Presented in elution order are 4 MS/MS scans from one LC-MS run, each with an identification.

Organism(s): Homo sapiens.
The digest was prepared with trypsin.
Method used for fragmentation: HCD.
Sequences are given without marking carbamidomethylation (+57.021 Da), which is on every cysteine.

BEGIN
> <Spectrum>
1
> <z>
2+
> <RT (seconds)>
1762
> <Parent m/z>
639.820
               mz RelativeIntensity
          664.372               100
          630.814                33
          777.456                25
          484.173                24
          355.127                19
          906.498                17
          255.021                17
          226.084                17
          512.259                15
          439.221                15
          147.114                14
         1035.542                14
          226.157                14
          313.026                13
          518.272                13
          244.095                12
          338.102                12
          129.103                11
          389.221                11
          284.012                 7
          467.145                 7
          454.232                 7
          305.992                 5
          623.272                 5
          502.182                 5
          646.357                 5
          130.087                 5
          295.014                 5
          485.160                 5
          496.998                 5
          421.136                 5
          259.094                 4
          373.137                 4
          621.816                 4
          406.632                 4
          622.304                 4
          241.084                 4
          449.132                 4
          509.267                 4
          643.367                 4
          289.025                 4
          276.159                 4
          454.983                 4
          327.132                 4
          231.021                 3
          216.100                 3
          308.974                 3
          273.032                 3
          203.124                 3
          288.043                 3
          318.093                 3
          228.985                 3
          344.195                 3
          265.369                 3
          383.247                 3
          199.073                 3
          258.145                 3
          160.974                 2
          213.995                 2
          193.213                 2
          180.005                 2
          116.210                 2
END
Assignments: y1 +K 147.114; y2 +E 276.159; y3 +Y 439.221; y5 +PK 664.372; y6 +I 777.456; y7 +Q[+0.9840] 906.498; y8 +E 1035.542; y8^2+ 518.272; b2 +EN 244.095; b3 +E 373.137; b4 +Q[+0.9840] 502.182; y1-H2O 129.103; y1-NH3 130.087; y2-H2O 258.145; y5-H2O 646.357; y8-H2O^2+ 509.267; b2-H2O 226.084; b3-H2O 355.127; b4-H2O 484.173; b4-NH3 485.160; a2 216.100; p-H2O^2+ 630.814; PK internal 226.157; EQ[+0.9840]-H2O internal 241.084; EQ[+0.9840] internal 259.094; PKY internal 389.221
Best hit: ENEQ[+0.9840]IPKYEK [99%]
Monoisotopic mass: 1277.6139 Da | Intensity explained: 69%

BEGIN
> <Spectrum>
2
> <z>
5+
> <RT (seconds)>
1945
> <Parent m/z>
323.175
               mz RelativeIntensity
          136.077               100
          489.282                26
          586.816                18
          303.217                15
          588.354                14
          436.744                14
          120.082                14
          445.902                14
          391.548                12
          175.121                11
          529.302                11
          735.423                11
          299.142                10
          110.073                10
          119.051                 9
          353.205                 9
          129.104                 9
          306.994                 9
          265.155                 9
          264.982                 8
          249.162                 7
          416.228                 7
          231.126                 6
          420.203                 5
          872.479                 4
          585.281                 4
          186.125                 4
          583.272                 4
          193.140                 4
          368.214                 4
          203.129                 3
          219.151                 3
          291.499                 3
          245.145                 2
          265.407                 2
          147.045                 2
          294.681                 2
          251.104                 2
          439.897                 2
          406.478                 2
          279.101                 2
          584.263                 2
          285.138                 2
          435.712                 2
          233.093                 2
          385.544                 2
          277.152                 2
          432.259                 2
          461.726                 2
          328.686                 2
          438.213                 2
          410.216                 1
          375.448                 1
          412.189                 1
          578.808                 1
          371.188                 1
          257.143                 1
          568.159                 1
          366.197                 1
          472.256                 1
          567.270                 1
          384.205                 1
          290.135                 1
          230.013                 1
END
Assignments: y1 +R 175.121; y2 +K 303.217; y3 +E 432.259; y4 +G 489.282; y4^2+ 245.145; y5 +V 588.354; y5^2+ 294.681; y6 +F 735.423; y6^2+ 368.214; y7 +H 872.479; y7^2+ 436.744; y7^3+ 291.499; y9^2+ +GK 529.302; y9^3+ 353.205; y10^2+ +D 586.816; y10^3+ 391.548; y11^3+ +Y 445.902; y4-NH3 472.256; a2 249.162; GK internal 186.125; YD-CO internal 251.104; HF-CO internal 257.143; YD internal 279.101; HF internal 285.138; HFV internal 384.205; DGKH internal 438.213; imm(H) 110.073; imm(F) 120.082; imm(Y) 136.077
Best hit: LYYDGKHFVGEKR [90%]
Monoisotopic mass: 1610.8205 Da | Intensity explained: 72%

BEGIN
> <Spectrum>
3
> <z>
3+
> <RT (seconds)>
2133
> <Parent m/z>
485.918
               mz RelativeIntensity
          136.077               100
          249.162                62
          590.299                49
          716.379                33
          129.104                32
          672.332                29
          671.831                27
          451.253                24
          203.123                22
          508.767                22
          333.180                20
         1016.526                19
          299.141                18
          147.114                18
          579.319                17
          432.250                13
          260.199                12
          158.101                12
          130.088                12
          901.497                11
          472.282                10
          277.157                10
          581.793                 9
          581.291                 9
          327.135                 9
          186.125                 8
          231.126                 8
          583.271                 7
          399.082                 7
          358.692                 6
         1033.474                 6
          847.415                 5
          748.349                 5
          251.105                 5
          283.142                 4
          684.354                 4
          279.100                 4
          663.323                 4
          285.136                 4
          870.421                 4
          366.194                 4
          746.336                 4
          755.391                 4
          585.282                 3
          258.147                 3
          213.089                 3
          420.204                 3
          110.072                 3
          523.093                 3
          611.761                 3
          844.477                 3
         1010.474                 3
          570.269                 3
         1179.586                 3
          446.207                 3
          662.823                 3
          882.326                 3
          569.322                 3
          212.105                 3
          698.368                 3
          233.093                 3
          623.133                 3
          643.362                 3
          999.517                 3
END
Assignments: y1 +K 147.114; y3 +GE 333.180; y4 +V 432.250; y5 +F 579.319; y6 +H 716.379; y6^2+ 358.692; y7 +K 844.477; y8 +G 901.497; y8^2+ 451.253; y9 +D 1016.526; y9^2+ 508.767; y10 +Y 1179.586; y10^2+ 590.299; y11^2+ +Y 671.831; b2 +LY 277.157; y1-H2O 129.104; y1-NH3 130.088; y2-H2O 258.147; y6-H2O 698.368; y10-H2O^2+ 581.291; y11-H2O^2+ 662.823; y11-NH3^2+ 663.323; b10-H2O^2+ 581.793; a2 249.162; GK internal 186.125; YD-CO internal 251.105; YD internal 279.100; HF internal 285.136; YY-CO internal 299.141; YY internal 327.135; imm(H) 110.072; imm(Y) 136.077; y11^2+ M+1 672.332
Best hit: LYYDGKHFVGEK [99%]
Monoisotopic mass: 1454.7194 Da | Intensity explained: 79%

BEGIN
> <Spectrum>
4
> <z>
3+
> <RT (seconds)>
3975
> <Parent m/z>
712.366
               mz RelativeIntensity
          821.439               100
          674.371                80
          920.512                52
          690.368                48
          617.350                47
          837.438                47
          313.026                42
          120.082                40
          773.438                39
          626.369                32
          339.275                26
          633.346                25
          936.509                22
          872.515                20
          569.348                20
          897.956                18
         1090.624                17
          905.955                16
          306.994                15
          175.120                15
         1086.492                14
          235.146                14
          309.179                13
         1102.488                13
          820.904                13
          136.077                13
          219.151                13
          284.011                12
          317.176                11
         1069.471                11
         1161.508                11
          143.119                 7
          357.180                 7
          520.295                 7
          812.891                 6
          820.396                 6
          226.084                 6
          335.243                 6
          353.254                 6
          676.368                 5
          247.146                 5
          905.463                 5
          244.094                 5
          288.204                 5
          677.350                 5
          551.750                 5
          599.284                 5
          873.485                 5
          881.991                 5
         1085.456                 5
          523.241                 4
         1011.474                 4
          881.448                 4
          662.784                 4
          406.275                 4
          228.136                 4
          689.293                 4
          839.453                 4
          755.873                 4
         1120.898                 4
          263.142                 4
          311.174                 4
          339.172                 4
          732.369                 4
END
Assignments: y1 +R 175.120; y4 +TLM 520.295; y5 +P 617.350; y5^2+ 309.179; y6 +G 674.371; y7 +F 821.439; y8 +V 920.512; y10 +GI 1090.624; b2 +EN 244.094; b3 +L 357.180; b6 +M[+15.9949]NA 689.293; b10 1102.488; y16-NH3^2+ 881.448; b2-H2O 226.084; b3-H2O 339.172; b10-NH3 1085.456; VF-CO internal 219.151; NL internal 228.136; VF internal 247.146; imm(F) 120.082
Best hit: ENLM[+15.9949]NAENLGIVFGPTLMR [99%]
Monoisotopic mass: 2134.0551 Da | Intensity explained: 43%